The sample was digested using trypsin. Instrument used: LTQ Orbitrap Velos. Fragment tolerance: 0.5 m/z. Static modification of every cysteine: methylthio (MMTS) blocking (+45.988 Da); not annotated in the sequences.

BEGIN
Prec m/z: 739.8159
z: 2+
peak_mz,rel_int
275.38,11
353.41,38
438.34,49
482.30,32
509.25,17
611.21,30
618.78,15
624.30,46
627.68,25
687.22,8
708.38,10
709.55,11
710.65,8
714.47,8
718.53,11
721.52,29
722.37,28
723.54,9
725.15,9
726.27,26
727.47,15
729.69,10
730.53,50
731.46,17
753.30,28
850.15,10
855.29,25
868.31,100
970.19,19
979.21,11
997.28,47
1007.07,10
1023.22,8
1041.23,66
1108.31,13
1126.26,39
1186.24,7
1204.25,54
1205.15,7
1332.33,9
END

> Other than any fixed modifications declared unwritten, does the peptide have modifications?
Yes. Mods: cyclisation to pyroglutamate on the N-terminus.

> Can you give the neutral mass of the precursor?
Taking the proton mass 1.00728 off the m/z and then multiplying by 2 gives 1477.617 Da.

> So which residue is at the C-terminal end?
Lysine, written K.

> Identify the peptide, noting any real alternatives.
  (pyro)-QLQEEDEDAYQK - 99%

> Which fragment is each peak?
868.31 y7; 1041.23 b9; 1204.25 b10; 730.53 precursor-H2O(2+); 438.34 y3; 997.28 y8; 624.30 y5; 1126.26 y9; 353.41 b3; 482.30 b4; 611.21 b5; 753.30 y6; 726.27 b6; 855.29 b7; 627.68 y10(2+); 970.19 b8; 509.25 y4; 727.47 b6 13C; 618.78 y10-H2O(2+); 1108.31 y9-H2O; 275.38 y2; 708.38 b6-H2O; 1332.33 b11; 1023.22 b9-H2O; 1205.15 b10 13C; 1186.24 b10-H2O

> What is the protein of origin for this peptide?
Large ribosomal subunit protein uL18 (BEMITA_LOCUS7033, A0A9P0G4Y8), residues 210 to 221.

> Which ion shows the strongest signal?
At m/z 868.31 the ion is y7, which denotes the last 7 residues (DEDAYQK), charge 1+.